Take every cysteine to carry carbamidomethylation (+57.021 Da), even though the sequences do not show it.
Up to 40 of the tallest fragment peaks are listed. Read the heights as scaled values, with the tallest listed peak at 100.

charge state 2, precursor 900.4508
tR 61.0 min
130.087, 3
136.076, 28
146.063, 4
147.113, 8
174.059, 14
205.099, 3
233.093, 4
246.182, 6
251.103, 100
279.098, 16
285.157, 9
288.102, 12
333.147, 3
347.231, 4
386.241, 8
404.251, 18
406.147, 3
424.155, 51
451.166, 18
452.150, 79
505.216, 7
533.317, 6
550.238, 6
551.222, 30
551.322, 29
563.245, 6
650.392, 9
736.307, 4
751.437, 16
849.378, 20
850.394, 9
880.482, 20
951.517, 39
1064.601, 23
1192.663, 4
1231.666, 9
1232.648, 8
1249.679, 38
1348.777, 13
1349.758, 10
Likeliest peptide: [+43.0058]-MNYVGQLAETVFGTVK
Match probability: 90%
Modifications: carbamylation on the N-terminus
Calculated monoisotopic mass: 1798.8924 Da
Bonds covered: 12 of 15
Source protein: Phosphatidate phosphatase LPIN3 (LPIN3, Q9BQK8)
Organism: Homo sapiens
Neutral mass: 1798.887 Da
Order taken from the database: M1-V4
Identified fragments: [(130.087, "y1-NH3"), (136.076, "imm Y"), (147.113, "y1"), (205.099, "internal FG"), (246.182, "y2"), (285.157, "internal VGQ"), (347.231, "y3"), (386.241, "y4-H2O"), (404.251, "y4"), (551.322, "y5"), (650.392, "y6"), (736.307, "b6"), (751.437, "y7"), (880.482, "y8"), (951.517, "y9"), (1064.601, "y10"), (1192.663, "y11"), (1231.666, "y12-H2O"), (1232.648, "y12-NH3"), (1249.679, "y12")]

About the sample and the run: This sample is of Homo sapiens origin. The digesting enzyme was trypsin. The fragmentation method was HCD.